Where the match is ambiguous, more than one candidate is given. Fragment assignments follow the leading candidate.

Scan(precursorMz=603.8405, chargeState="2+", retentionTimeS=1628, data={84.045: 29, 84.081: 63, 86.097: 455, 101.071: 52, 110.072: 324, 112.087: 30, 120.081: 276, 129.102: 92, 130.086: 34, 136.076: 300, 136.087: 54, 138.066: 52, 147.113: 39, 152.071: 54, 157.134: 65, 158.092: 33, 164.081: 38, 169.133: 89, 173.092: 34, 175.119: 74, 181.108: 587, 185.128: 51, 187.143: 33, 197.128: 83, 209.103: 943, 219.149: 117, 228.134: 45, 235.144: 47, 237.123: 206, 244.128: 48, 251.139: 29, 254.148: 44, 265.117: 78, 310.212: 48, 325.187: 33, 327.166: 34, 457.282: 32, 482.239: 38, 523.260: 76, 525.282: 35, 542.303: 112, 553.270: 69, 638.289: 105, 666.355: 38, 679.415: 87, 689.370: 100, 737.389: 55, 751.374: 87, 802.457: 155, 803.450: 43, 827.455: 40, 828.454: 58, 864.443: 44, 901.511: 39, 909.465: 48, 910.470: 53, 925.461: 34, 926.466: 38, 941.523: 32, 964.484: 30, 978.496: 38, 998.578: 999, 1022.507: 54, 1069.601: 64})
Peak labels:
y1 +R 175.12
y5 542.30
y6 +F 689.37
y7 +L 802.46
y9 +PV 998.58
b2 +HA 209.10
y1-NH3 158.09
y5-NH3 525.28
a2 181.11
internal PV-CO 169.13
internal PV 197.13
internal PVL 310.21
internal PVLF 457.28
Imm-L/I 86.10
Imm-H 110.07
Imm-R-NH3 112.09
Imm-F 120.08
Putative peptide: HAPVLFPNVGR
Assignment confidence: 99%
Monoisotopic mass: 1205.6669 Da
Error: -0.4 ppm
Source protein: Aldose 1-epimerase (HMP0721_0098, E6MDL6)
Neutral mass: 1205.666 Da
Order not shown by the fragments: H1-A2, P3-V4, P7-G10

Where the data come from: Species listed for the study: Anaerostipes caccae and Pseudoramibacter alactolyticus. The sample: material: cells; time: mid-exponential phase. The protease used was trypsin. Fragmentation was carried out by HCD, with Q Exactive as the instrument.